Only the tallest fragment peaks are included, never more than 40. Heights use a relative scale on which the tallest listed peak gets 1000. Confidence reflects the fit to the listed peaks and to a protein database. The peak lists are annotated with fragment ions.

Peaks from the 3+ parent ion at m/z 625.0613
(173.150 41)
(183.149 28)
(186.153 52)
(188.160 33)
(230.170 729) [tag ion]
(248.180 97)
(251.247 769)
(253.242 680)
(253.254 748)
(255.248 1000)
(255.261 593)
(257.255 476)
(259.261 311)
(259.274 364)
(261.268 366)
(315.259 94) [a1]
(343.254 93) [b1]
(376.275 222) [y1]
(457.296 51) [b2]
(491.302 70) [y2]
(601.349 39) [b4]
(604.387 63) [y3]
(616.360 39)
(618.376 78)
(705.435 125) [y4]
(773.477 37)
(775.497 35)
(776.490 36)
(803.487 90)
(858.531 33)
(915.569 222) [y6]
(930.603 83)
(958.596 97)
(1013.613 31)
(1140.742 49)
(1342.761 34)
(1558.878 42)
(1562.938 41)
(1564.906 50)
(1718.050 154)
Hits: {"(+229.16)-LNSGK(+229.16)PITIDK(+229.16)": "90%"}
PTMs: a TMT 6/10/11-plex tag on the N-terminus, a TMT 6/10/11-plex tag on K5 and a TMT 6/10/11-plex tag on K11 | Calculated monoisotopic mass: 1872.1653 Da | Precursor mass error: -1.7 ppm | Share of listed intensity explained: 21% | Bonds covered: 8 of 10 | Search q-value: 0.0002 | Order not shown by the fragments: S3-G4, P6-I7

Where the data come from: The sample was sourced from Mytilus galloprovincialis. Enzymatic digestion was performed using trypsin. The data come from LTQ Orbitrap Elite.